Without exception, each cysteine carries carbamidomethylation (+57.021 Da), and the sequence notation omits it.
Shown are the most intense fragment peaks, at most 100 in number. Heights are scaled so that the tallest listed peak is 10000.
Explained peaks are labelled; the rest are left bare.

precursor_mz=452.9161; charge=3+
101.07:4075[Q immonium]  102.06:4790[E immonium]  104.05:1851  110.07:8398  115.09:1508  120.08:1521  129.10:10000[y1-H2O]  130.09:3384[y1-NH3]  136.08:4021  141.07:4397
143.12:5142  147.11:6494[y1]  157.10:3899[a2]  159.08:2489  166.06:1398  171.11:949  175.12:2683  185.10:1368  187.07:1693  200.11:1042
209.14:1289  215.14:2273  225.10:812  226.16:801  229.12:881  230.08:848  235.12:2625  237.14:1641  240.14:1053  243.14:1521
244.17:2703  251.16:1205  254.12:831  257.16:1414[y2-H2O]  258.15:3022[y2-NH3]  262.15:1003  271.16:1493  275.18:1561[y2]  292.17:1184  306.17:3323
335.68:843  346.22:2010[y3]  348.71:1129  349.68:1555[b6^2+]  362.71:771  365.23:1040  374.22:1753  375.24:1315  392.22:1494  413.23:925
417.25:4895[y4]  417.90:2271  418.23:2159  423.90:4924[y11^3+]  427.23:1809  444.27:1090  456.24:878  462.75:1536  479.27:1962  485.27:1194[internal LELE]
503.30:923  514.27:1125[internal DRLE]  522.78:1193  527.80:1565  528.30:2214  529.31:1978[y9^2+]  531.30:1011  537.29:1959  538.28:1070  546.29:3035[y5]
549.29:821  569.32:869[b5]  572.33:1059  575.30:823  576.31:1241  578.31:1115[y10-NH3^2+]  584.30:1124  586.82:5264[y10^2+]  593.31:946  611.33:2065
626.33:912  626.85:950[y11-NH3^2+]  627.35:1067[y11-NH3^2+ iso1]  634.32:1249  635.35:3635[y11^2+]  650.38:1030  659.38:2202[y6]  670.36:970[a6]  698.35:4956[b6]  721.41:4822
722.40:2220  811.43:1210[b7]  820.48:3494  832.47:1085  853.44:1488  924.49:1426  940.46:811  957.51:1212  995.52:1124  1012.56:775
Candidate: SPDRLELEAAQK (0.99)
Modified residues: none
Formula: C57H97N17O21
Calculated mass: 1355.7045 Da
Intensity explained: 40%
Bonds covered: 10 of 11
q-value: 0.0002
Species: Homo sapiens
Cleavage: one end was not made by the enzyme

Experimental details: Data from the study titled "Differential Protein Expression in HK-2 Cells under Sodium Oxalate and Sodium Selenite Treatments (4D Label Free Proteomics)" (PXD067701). The origin of the sample is Homo sapiens. The sample: strain: HK-2; material: cells; treatment: sodium oxalate. The peptides result from digestion with trypsin. Which instrument and fragmentation? Q Exactive and HCD.